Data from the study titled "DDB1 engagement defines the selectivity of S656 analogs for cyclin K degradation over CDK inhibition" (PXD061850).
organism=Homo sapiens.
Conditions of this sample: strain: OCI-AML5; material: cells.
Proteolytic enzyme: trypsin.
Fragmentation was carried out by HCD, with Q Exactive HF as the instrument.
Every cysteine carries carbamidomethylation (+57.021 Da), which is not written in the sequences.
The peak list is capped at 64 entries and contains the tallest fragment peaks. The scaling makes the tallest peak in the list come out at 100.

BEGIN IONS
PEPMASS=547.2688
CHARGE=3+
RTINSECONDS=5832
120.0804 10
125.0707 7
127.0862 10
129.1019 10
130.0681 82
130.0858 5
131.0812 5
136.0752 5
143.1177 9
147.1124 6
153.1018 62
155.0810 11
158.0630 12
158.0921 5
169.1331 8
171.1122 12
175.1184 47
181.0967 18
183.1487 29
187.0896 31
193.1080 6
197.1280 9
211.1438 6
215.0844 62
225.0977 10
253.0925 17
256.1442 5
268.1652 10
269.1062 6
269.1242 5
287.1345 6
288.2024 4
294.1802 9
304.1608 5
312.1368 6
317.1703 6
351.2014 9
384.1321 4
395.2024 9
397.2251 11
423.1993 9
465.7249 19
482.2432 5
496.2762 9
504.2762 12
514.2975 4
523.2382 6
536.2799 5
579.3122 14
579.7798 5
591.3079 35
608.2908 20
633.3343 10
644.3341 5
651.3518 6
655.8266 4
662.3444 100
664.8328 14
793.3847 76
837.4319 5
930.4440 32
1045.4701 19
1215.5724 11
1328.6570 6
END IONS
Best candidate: [Delta:H(2)C(2)]-MGPLGLDHMASSIER, probability 90%
Modifications: an acetaldehyde adduct on the N-terminus | Mass error: -0.7 ppm | From protein: Heterogeneous nuclear ribonucleoprotein M (HNRNPM, P52272) | Residues: 457-471 | Observed mass: 1638.785 Da | Order taken from the database: S12-I13
Peaks accounted for:
127.0862: int GP-CO
130.0681: a1
143.1177: int LG-CO
155.0810: int GP
158.0630: b1
158.0921: y1-NH3
171.1122: int LG
175.1184: y1
183.1487: int PL-CO
187.0896: a2
211.1438: int PL
215.0844: b2
225.0977: int DH-CO
253.0925: int DH
268.1652: int GPL
269.1062: int HM
287.1345: y2-NH3
304.1608: y2
312.1368: b3
384.1321: int DHM
423.1993: int GLDH
465.7249: y8++
482.2432: b5
496.2762: int PLGLD
504.2762: y4
523.2382: y9++
579.7798: y10++
591.3079: y5
608.2908: y11++
633.3343: int PLGLDH
644.3341: y6-H2O
655.8266: y12-H2O++
662.3444: y6
664.8328: y12++
793.3847: y7
930.4440: y8
1045.4701: y9
1215.5724: y11
1328.6570: y12